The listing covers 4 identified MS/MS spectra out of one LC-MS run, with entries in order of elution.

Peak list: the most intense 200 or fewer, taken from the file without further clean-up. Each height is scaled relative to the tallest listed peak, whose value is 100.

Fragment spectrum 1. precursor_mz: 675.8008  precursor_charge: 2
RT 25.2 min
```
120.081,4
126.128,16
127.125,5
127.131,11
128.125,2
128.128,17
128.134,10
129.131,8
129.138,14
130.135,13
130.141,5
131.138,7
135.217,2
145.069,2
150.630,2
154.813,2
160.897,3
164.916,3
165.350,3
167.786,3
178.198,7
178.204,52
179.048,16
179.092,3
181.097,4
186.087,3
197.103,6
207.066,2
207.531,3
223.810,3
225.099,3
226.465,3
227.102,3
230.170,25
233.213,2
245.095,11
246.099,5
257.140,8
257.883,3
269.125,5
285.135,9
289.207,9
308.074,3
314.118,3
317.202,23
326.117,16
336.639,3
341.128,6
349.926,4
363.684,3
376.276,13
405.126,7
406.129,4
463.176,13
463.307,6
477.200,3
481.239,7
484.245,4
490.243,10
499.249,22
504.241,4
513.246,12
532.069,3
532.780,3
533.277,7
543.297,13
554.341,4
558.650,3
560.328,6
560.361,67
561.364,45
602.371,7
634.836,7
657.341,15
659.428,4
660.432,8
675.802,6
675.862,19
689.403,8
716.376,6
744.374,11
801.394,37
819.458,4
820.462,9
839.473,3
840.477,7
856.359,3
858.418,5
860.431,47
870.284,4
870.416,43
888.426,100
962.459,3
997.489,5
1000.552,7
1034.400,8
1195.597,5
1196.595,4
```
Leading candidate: (tmt)-SPENSGSHFC(cam) (99%)
Ion assignments:
- 179.05: y1
- 326.12: y2
- 463.18: y3
- 1034.40: y9
- 317.20: b1
- 543.30: b3
- 657.34: b4
- 744.37: b5
- 801.39: b6
- 888.43: b7
- 513.25: b8^2
- 870.42: b7-18
- 504.24: b8-18^2
- 289.21: a1
- 716.38: a5
- 860.43: a7
- 675.80: precursor^2
- 120.08: immonium F
- 230.17: whole tag
- 126.13: tag reporter
- 127.13: tag reporter
- 127.13: tag reporter
- 128.13: tag reporter
- 128.13: tag reporter
- 128.13: tag reporter
- 129.13: tag reporter
- 129.14: tag reporter
- 130.14: tag reporter
- 130.14: tag reporter
- 131.14: tag reporter

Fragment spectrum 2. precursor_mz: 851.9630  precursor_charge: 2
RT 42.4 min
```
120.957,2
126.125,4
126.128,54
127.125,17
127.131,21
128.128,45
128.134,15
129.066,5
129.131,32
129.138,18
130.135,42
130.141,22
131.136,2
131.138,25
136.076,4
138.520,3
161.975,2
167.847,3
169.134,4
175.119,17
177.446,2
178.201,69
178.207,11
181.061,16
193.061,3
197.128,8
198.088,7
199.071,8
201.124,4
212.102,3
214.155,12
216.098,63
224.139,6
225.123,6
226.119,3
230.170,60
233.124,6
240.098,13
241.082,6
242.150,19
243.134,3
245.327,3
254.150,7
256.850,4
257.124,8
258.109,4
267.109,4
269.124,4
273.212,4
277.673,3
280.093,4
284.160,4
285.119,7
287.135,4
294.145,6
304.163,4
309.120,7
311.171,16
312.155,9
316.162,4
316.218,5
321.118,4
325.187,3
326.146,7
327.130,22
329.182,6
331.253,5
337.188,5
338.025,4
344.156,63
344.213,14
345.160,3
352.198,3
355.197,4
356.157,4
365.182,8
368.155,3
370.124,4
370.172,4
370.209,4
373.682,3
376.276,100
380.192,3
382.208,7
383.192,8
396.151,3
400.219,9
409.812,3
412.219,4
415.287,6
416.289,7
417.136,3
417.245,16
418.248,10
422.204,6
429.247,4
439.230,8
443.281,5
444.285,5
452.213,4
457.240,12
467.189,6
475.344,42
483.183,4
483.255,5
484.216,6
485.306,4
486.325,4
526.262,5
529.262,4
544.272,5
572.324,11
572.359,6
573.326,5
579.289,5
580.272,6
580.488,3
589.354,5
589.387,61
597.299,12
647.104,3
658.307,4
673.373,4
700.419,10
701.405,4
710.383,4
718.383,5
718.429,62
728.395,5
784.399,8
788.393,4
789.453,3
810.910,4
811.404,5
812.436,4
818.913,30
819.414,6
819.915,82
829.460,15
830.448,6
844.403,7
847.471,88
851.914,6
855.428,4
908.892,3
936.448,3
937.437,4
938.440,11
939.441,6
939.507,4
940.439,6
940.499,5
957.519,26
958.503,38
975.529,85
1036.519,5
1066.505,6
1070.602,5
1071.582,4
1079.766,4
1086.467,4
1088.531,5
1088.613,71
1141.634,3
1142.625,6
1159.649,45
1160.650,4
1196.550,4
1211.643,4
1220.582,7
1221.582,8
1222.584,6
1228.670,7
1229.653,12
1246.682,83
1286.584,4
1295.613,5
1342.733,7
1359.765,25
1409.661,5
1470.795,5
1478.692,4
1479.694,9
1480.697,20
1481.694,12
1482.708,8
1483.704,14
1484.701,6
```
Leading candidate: SQQLSALQEENVK(tmt) (99%)
Ion assignments:
- 376.28: y1
- 475.34: y2
- 589.39: y3
- 718.43: y4
- 847.47: y5
- 975.53: y6
- 1088.61: y7
- 1159.65: y8
- 1246.68: y9
- 1359.77: y10
- 216.10: b2
- 344.16: b3
- 457.24: b4
- 544.27: b5
- 728.40: b7
- 572.36: y3-17
- 700.42: y4-18
- 701.41: y4-17
- 829.46: y5-18
- 830.45: y5-17
- 957.52: y6-18
- 958.50: y6-17
- 1070.60: y7-18
- 1071.58: y7-17
- 1141.63: y8-18
- 1142.63: y8-17
- 1228.67: y9-18
- 1229.65: y9-17
- 1342.73: y10-17
- 1470.80: y11-17
- 198.09: b2-18
- 199.07: b2-17
- 326.15: b3-18
- 327.13: b3-17
- 439.23: b4-18
- 526.26: b5-18
- 597.30: b6-18
- 710.38: b7-18
- 316.16: a3
- 429.25: a4
- 201.12: LS internal
- 214.16: QL-28 internal
- 240.10: QE-18 internal
- 242.15: QL internal
- 257.12: QQ internal
- 258.11: QE internal
- 311.17: QLS-18 internal
- 329.18: QLS internal
- 370.21: QQL internal
- 400.22: QLSA internal
- 230.17: whole tag
- 126.13: tag reporter
- 126.13: tag reporter
- 127.13: tag reporter
- 127.13: tag reporter
- 128.13: tag reporter
- 128.13: tag reporter
- 129.13: tag reporter
- 129.14: tag reporter
- 130.14: tag reporter
- 130.14: tag reporter
- 131.14: tag reporter
- 131.14: tag reporter
- 345.16: b3 iso1
- 1160.65: y8 iso1

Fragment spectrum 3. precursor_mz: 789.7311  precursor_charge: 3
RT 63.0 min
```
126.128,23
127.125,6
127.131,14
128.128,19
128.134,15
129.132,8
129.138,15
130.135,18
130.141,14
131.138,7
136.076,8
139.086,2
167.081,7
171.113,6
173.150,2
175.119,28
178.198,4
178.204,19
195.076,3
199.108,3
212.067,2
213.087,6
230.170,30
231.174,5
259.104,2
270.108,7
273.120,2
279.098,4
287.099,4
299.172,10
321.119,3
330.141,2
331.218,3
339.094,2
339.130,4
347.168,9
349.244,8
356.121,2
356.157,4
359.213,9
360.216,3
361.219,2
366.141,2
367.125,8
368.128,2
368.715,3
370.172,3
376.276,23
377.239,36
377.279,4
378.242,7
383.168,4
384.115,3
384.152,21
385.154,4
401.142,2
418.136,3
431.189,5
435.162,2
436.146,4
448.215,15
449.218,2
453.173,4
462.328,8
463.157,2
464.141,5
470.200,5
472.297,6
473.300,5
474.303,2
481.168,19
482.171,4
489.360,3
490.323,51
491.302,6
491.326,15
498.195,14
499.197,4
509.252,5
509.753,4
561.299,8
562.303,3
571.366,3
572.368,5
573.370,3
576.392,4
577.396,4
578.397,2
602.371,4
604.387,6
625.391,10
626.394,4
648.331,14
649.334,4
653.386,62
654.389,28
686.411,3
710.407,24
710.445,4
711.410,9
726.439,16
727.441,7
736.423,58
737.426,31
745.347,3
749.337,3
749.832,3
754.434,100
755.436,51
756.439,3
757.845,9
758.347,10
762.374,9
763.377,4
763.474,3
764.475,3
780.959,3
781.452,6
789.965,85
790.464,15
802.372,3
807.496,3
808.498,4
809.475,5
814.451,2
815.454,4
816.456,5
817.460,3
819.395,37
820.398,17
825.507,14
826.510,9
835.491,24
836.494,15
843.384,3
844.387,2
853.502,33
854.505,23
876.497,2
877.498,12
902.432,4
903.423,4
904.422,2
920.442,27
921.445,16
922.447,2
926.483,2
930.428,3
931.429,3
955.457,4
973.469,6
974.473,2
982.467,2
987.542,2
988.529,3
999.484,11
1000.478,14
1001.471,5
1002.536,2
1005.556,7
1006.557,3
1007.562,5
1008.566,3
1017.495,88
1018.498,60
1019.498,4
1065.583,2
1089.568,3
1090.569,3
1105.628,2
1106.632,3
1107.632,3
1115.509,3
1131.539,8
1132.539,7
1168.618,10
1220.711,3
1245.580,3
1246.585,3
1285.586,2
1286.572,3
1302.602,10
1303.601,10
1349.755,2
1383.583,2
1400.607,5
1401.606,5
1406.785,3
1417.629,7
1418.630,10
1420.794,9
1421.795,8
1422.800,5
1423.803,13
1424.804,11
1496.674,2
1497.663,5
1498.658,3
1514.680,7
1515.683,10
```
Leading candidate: (tmt)-FLYTVPN(deam)GNNPTGNSLTGDR (95%)
Ion assignments:
- 175.12: y1
- 347.17: y3
- 448.22: y4
- 561.30: y5
- 648.33: y6
- 762.37: y7
- 819.40: y8
- 920.44: y9
- 1017.50: y10
- 509.25: y10^2
- 1131.54: y11
- 1245.58: y12
- 1302.60: y13
- 1417.63: y14
- 1514.68: y15
- 757.85: y15^2
- 377.24: b1
- 490.32: b2
- 653.39: b3
- 754.43: b4
- 853.50: b5
- 1065.58: b7
- 273.12: y2-17
- 330.14: y3-17
- 431.19: y4-17
- 745.35: y7-17
- 802.37: y8-17
- 902.43: y9-18
- 903.42: y9-17
- 999.48: y10-18
- 1000.48: y10-17
- 1285.59: y13-17
- 1400.61: y14-17
- 1496.67: y15-18
- 1497.66: y15-17
- 749.34: y15-17^2
- 930.43: y18-18^2
- 736.42: b4-18
- 835.49: b5-18
- 349.24: a1
- 462.33: a2
- 625.39: a3
- 726.44: a4
- 825.51: a5
- 171.11: PT-28 internal
- 199.11: PT internal
- 213.09: PN(deam) internal
- 259.10: GNS internal
- 270.11: PN(deam)G internal
- 287.10: N(deam)GN internal
- 370.17: NPTG internal
- 383.17: GNNP internal
- 384.15: PN(deam)GN internal
- 401.14: N(deam)GNN internal
- 498.20: PN(deam)GNN internal
- 136.08: immonium Y
- 230.17: whole tag
- 126.13: tag reporter
- 127.13: tag reporter
- 127.13: tag reporter
- 128.13: tag reporter
- 128.13: tag reporter
- 129.13: tag reporter
- 129.14: tag reporter
- 130.14: tag reporter
- 130.14: tag reporter
- 131.14: tag reporter
- 231.17: whole tag iso1
- 378.24: b1 iso1
- 385.15: PN(deam)GN internal iso1
- 449.22: y4 iso1
- 491.33: b2 iso1
- 499.20: PN(deam)GNN internal iso1
- 509.75: y10^2 iso1
- 562.30: y5 iso1
- 626.39: a3 iso1
- 649.33: y6 iso1
- 654.39: b3 iso1
- 727.44: a4 iso1
- 737.43: b4-18 iso1
- 755.44: b4 iso1
- 756.44: b4 iso2
- 758.35: y15^2 iso1
- 763.38: y7 iso1
- 820.40: y8 iso1
- 826.51: a5 iso1
- 836.49: b5-18 iso1
- 854.51: b5 iso1
- 904.42: y9-17 iso1
- 921.45: y9 iso1
- 922.45: y9 iso2
- 1018.50: y10 iso1
- 1019.50: y10 iso2
- 1132.54: y11 iso1
- 1246.59: y12 iso1
- 1303.60: y13 iso1
- 1401.61: y14-17 iso1
- 1418.63: y14 iso1
- 1498.66: y15-17 iso1
- 1515.68: y15 iso1

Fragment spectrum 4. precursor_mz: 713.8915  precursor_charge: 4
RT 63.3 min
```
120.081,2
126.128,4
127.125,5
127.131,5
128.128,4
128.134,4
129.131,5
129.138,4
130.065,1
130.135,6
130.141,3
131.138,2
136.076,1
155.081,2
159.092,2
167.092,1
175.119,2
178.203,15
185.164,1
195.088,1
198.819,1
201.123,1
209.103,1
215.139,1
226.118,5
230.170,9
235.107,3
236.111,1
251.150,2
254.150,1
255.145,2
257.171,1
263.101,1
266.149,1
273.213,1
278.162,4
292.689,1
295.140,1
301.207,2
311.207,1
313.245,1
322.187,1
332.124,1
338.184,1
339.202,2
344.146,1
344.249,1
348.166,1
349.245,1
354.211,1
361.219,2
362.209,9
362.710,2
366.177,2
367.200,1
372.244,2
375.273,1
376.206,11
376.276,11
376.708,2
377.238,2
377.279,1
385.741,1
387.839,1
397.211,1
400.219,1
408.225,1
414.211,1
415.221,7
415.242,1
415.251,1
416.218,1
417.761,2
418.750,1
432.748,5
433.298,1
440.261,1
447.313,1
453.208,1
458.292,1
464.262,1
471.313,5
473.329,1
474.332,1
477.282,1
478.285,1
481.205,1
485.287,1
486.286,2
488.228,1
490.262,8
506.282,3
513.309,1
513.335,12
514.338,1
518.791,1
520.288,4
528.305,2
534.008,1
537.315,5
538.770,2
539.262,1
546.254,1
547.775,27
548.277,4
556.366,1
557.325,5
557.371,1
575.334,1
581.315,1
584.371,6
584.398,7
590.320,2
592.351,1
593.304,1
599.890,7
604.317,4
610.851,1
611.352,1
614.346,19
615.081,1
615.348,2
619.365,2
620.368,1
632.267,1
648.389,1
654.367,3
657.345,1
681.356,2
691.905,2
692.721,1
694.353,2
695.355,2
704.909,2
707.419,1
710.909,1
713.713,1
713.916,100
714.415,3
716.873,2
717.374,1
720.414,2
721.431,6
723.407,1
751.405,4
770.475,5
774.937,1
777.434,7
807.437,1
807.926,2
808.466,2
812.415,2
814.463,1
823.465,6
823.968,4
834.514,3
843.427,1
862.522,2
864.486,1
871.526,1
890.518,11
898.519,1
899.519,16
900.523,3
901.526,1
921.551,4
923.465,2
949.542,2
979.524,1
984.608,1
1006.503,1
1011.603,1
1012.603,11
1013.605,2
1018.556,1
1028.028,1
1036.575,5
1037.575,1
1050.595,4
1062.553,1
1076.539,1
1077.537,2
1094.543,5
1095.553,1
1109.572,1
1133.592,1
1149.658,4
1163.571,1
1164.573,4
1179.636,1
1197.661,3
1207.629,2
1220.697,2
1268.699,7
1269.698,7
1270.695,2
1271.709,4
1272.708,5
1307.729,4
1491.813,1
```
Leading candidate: (tmt)-ANAAGHLDDLPGALSALSDLHAHK(tmt) (99%)
Ion assignments:
- 376.28: y1
- 513.34: y2
- 257.17: y2^2
- 584.37: y3
- 292.69: y3^2
- 721.43: y4
- 361.22: y4^2
- 834.51: y5
- 417.76: y5^2
- 949.54: y6
- 1036.58: y7
- 518.79: y7^2
- 1149.66: y8
- 575.33: y8^2
- 1220.70: y9
- 610.85: y9^2
- 1307.73: y10
- 654.37: y10^2
- 710.91: y11^2
- 774.94: y13^2
- 823.47: y14^2
- 301.21: b1
- 415.25: b2
- 486.29: b3
- 557.33: b4
- 614.35: b5
- 751.41: b6
- 376.21: b6^2
- 864.49: b7
- 432.75: b7^2
- 979.52: b8
- 490.26: b8^2
- 1094.54: b9
- 547.78: b9^2
- 1207.63: b10
- 604.32: b10^2
- 681.36: b12^2
- 716.87: b13^2
- 1018.56: y7-18
- 814.46: y14-18^2
- 367.20: b6-18^2
- 1076.54: b9-18
- 538.77: b9-18^2
- 539.26: b9-17^2
- 807.93: b15-18^2
- 273.21: a1
- 458.29: a3
- 723.41: a6
- 1179.64: a10
- 155.08: PG internal
- 167.09: GH-28 internal
- 195.09: GH internal
- 201.12: LS internal
- 209.10: HA internal
- 226.12: PGA internal
- 251.15: HL internal
- 322.19: LHA internal
- 339.20: LPGA internal
- 344.15: LDD internal
- 366.18: HLD internal
- 453.21: SDLH internal
- 481.21: HLDD internal
- 230.17: whole tag
- 126.13: tag reporter
- 127.13: tag reporter
- 127.13: tag reporter
- 128.13: tag reporter
- 128.13: tag reporter
- 129.13: tag reporter
- 129.14: tag reporter
- 130.14: tag reporter
- 130.14: tag reporter
- 131.14: tag reporter
- 376.71: b6^2 iso1
- 377.28: y1 iso1
- 514.34: y2 iso1
- 548.28: b9^2 iso1
- 611.35: y9^2 iso1
- 615.35: b5 iso1
- 717.37: b13^2 iso1
- 823.97: y14^2 iso1
- 1037.58: y7 iso1
- 1095.55: b9 iso1

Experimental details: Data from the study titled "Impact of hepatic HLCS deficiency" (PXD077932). Taxonomy: Mus musculus. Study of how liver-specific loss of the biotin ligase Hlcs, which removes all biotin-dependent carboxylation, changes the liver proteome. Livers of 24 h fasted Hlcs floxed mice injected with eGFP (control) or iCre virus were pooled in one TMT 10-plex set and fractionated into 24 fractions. Proteins were cut into peptides with trypsin. Mass spectrometer Orbitrap Fusion Lumos, fragmentation HCD.